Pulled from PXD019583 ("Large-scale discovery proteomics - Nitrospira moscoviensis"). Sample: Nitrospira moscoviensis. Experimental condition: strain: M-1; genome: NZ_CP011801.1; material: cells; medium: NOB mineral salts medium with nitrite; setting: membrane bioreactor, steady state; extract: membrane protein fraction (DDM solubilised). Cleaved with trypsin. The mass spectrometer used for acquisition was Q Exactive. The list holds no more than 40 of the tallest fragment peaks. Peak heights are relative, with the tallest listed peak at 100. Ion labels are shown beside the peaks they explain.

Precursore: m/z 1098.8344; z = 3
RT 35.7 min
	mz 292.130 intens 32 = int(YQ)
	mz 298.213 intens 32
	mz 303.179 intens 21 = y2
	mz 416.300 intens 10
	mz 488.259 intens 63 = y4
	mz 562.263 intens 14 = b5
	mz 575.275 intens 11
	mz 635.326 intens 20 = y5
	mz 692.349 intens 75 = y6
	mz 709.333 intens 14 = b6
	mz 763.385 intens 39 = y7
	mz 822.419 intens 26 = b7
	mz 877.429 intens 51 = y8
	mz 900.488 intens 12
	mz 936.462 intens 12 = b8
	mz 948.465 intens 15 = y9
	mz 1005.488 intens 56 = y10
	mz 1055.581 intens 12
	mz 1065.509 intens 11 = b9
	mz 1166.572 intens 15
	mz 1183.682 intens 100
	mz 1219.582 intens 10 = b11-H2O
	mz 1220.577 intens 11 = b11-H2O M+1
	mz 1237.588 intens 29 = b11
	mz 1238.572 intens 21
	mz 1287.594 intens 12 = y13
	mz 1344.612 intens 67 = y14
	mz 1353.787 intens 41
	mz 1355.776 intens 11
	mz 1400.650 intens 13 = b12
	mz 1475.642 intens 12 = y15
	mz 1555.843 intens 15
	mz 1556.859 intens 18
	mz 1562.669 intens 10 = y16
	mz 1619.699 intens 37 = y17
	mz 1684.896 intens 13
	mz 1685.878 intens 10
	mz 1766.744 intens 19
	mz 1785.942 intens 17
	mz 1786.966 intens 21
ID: KGNFDFINETAYQFGSMGD[Dehydrated]NAGANAGFGQQR (confidence 85%)
Calculated monoisotopic mass: 3293.4585 Da; Matched intensity: 63%; Bond coverage: 20 of 30; Measured neutral mass: 3293.481 Da